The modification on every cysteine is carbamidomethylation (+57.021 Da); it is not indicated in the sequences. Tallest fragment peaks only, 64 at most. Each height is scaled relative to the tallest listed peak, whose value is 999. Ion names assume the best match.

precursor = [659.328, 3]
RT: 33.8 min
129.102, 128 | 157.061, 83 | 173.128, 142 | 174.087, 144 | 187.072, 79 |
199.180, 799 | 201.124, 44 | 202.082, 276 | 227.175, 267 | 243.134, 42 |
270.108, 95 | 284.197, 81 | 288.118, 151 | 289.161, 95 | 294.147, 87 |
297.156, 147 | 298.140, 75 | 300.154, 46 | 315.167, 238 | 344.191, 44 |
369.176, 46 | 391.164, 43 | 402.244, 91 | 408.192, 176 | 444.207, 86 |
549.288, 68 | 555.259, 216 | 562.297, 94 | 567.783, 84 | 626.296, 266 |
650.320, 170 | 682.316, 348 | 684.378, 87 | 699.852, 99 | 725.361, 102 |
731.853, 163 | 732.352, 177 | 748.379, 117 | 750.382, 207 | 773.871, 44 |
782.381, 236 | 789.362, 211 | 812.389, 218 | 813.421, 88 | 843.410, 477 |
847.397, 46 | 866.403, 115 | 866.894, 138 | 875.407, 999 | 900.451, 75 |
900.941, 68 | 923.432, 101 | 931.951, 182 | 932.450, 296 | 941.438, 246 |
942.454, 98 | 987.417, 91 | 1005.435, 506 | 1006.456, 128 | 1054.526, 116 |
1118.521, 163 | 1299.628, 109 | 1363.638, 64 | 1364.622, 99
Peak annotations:
- 289.161: y2
- 402.244: y3
- 549.288: y4
- 748.379: y6
- 1006.456: y8
- 567.783: y9^2+
- 1363.638: y12
- 682.316: y12^2+
- 731.853: y13^2+
- 782.381: y14^2+
- 875.407: y16^2+
- 931.951: y17^2+
- 227.175: b2
- 284.197: b3
- 1299.628: b13
- 650.320: b13^2+
- 684.378: y6-64
- 813.421: y7-64
- 699.852: y13-64^2+
- 773.871: y14-17^2+
- 843.410: y16-64^2+
- 866.403: y16-18^2+
- 866.894: y16-17^2+
- 923.432: y17-17^2+
- 199.180: a2
- 173.128: int TV-28
- 187.072: int GE
- 201.124: int TV
- 270.108: int GET-18
- 288.118: int GET
- 300.154: int LGE
- 315.167: int TVGG
- 732.352: y13^2+ iso1
- 932.450: y17^2+ iso1
Putative peptide: LLGETVGGDKEEAQM[Oxidation]INR
Est. probability: 99%
Next best: none in contention
Modifications: oxidation on M15 | Matched intensity: 60% | Protein's organism: Homo sapiens | Observed mass: 1974.962 Da

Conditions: The material is from Homo sapiens. Tandem mass spectra were obtained by HCD.